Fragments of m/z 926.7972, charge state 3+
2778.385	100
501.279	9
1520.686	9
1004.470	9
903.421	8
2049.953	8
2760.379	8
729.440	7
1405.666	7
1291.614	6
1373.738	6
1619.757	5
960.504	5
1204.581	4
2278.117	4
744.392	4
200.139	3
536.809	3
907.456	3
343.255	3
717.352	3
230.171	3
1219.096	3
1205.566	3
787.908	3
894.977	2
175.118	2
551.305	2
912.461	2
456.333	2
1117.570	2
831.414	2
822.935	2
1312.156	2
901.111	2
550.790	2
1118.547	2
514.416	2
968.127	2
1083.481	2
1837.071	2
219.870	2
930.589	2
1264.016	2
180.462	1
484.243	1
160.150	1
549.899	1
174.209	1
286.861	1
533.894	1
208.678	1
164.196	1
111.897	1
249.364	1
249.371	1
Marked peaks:
175.118 → y1 +R
501.279 → y4 +PQT
717.352 → y6 +SE
903.421 → y8 +GE
1004.470 → y9 +T
1204.581 → y11 +SL
1291.614 → y12 +S
1405.666 → y13 +N
1520.686 → y14 +D
1619.757 → y15 +V
343.255 → b1 +(tmt)-I
456.333 → b2 +I
1373.738 → b10
744.392 → b11++ +N
787.908 → b12++ +S
831.414 → b13++ +S
2278.117 → b19
2778.385 → p
230.171 → whole tag
Call: (tmt)-IISANGC(pam)K(lac)VDNSSLTGESEPQTR [tentative, 55%]
Precursor neutral mass: 2777.370 Da

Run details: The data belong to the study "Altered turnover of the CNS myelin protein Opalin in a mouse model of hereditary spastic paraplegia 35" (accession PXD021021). In terms of species, the sample is from Mus musculus. The study asks how loss of fatty acid 2-hydroxylase (FA2H), the cause of spastic paraplegia 35, changes the protein make-up of central nervous system myelin. Brain myelin from wild-type and FA2H knockout mice aged 6, 13 and 17 months was compared by TMT-labelled quantitative proteomics. Conditions of this sample: material: brain myelin; mixed conditions: wild type and FA2H knockout at 6, 13 and 17 months. The protease used was trypsin. Analysis was carried out on LTQ Orbitrap Velos. The peak lists were processed by MaxQuant, which moves fragments of known charge to their 1+ m/z.